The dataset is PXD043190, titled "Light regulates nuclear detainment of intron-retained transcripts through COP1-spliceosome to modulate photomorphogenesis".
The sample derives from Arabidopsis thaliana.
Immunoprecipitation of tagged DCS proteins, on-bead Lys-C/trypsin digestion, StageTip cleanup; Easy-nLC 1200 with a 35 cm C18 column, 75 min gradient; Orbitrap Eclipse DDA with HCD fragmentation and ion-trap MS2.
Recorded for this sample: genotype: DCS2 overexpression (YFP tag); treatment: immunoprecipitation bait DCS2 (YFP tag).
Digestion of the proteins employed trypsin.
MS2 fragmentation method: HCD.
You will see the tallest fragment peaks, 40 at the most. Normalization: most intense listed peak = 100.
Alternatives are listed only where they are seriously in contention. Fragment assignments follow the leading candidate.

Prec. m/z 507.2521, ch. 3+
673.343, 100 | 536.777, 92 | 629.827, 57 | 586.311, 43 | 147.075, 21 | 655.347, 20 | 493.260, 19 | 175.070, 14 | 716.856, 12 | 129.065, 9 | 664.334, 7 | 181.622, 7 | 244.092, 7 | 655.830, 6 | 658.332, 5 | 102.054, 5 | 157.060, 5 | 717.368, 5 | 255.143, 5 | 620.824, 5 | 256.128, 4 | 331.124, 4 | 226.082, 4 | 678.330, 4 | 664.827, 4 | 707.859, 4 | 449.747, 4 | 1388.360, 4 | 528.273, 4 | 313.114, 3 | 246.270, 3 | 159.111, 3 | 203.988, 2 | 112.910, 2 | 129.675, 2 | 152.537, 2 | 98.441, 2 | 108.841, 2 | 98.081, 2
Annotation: 655.347 y6, 449.747 y8^2, 493.260 y9^2, 536.777 y10^2, 586.311 y11^2, 629.827 y12^2, 673.343 y13^2, 716.856 y14^2, 175.070 b2, 255.143 y2-NH3, 620.824 y12-H2O^2, 664.334 y13-H2O^2, 664.827 y13-NH3^2, 707.859 y14-H2O^2, 157.060 b2-H2O, 244.092 b3-H2O, 331.124 b4-H2O, 147.075 a2, 256.128 internal-PSA
Peptide call: SSSSVSSSRPSAQPR
Confidence: 99%
Mods: none; Calculated mass: 1518.7386 Da; Precursor error: -2.7 ppm; Share of listed intensity explained: 85%; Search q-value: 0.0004; Termini: one end was not made by the enzyme